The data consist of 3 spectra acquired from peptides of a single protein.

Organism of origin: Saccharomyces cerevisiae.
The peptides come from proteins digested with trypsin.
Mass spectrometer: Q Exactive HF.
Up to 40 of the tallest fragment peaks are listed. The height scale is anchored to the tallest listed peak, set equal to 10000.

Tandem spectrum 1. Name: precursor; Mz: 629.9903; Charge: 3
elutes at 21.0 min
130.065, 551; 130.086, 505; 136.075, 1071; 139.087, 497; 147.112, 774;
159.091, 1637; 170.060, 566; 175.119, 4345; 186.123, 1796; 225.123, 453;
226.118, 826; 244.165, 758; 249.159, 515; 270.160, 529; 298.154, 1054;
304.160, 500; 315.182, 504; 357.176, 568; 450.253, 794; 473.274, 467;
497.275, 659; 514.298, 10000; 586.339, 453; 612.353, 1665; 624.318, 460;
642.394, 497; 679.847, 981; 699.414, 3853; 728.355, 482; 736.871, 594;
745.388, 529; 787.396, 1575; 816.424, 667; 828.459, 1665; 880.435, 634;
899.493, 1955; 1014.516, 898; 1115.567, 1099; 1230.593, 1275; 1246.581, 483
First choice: KWTNKDTDAEGKPLER
Certainty: 99%
Competing matches: -
Fragment annotation: 514.30 (y4), 175.12 (y1), 699.41 (y6), 899.49 (y8), 186.12 (int(GK)), 828.46 (y7), 159.09 (imm. W), 787.40 (y14^2+), 1230.59 (y11), 1115.57 (y10), 298.15 (b2-17), 679.85 (y12^2+), 1014.52 (y9), 450.25 (y8^2+), 497.28 (y4-17), 880.44 (y15^2+), 736.87 (y13^2+), 315.18 (b2), 304.16 (y2), 642.39 (y5), 1246.58 (b11), 728.36 (y13-17^2+), 624.32 (precursor-17^3+)

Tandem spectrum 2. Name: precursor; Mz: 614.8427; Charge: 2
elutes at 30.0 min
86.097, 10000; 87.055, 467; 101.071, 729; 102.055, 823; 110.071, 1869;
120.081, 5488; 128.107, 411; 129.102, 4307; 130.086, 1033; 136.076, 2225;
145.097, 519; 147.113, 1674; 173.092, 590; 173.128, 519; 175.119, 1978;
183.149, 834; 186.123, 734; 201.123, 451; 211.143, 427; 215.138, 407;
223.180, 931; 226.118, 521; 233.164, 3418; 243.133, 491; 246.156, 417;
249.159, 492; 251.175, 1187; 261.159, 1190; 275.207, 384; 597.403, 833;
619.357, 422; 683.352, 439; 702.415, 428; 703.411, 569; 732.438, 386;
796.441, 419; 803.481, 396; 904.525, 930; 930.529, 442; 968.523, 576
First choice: LFTAIM(+15.99)NFKK
Certainty: 99%
Competing matches: -
Fragment annotation: 86.10 (imm. L/I), 120.08 (imm. F), 129.10 (y1-18), 233.16 (a2), 147.11 (y1), 261.16 (b2), 130.09 (y1-17), 904.53 (y8-64), 173.09 (int(TA)), 968.52 (y8), 145.10 (int(TA-28)), 87.06 (imm. N), 683.35 (y5), 619.36 (y5-64), 796.44 (y6), 803.48 (y7-64), 732.44 (y6-64), 275.21 (y2)

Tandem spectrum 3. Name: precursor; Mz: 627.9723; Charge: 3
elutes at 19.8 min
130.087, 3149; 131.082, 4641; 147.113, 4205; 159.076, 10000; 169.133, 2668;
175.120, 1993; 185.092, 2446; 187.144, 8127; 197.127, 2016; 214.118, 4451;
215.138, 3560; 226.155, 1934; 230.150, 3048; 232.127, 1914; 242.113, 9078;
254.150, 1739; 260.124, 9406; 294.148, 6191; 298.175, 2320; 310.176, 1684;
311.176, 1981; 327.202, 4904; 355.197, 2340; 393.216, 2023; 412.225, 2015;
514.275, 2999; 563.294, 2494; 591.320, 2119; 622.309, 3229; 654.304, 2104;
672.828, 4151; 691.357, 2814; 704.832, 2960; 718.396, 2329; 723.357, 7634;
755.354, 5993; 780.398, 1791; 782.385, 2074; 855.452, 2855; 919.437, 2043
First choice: TGTLTTSETAHNM(+15.99)KVM(+15.99)K
Certainty: 99%
Competing matches: -
Fragment annotation: 159.08 (b2), 260.12 (b3), 242.11 (b3-18), 187.14 (int(TL-28)), 723.36 (y13-64^2+), 294.15 (y2), 755.35 (y13^2+), 131.08 (a2), 147.11 (y1), 672.83 (y12-64^2+), 215.14 (int(TL)), 622.31 (y11-64^2+), 130.09 (y1-17), 230.15 (y2-64), 704.83 (y12^2+), 855.45 (y7-64), 355.20 (b4-18), 718.40 (y6-64), 654.30 (y11^2+), 782.39 (y6), 393.22 (y3), 197.13 (int(TL-18)), 232.13 (a3)

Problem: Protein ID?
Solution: Elongation factor 2 (EFT1, P32324).

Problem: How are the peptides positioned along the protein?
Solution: KWTNKDTDAEGKPLER (256-271), LFTAIMNFKK (284-293), TGTLTTSETAHNMKVMK (466-482).

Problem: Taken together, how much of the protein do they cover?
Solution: The covered part amounts to 43 of 842 residues (5%).